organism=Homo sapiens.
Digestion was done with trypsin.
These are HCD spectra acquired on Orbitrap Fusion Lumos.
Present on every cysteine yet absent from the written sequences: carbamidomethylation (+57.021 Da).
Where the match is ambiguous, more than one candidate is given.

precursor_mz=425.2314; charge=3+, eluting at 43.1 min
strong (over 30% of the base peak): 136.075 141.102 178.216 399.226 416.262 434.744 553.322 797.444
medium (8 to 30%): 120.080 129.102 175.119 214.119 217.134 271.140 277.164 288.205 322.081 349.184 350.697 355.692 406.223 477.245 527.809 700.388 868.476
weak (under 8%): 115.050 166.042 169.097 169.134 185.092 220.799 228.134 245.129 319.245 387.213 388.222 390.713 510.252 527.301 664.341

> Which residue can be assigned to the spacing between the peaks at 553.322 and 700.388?
The peaks are 147.066 apart, matching phenylalanine (F) with residue mass 147.068.

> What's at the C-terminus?
R, arginine.

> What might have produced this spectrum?
YK[GG]APFHQLR
Confidence: firm

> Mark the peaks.
120.080 [F immonium], 136.075 [Y immonium], 141.102 [int(AP-CO)], 169.097 [int(AP)], 175.119 [y1], 217.134 [int(PF-CO)], 245.129 [int(PF)], 277.164 [y4++], 288.205 [y2], 350.697 [y5++], 390.713 [y6-NH3++], 399.226 [y6++], 416.262 [y3], 434.744 [y7++], 477.245 [b3], 553.322 [y4], 700.388 [y5], 797.444 [y6], 868.476 [y7]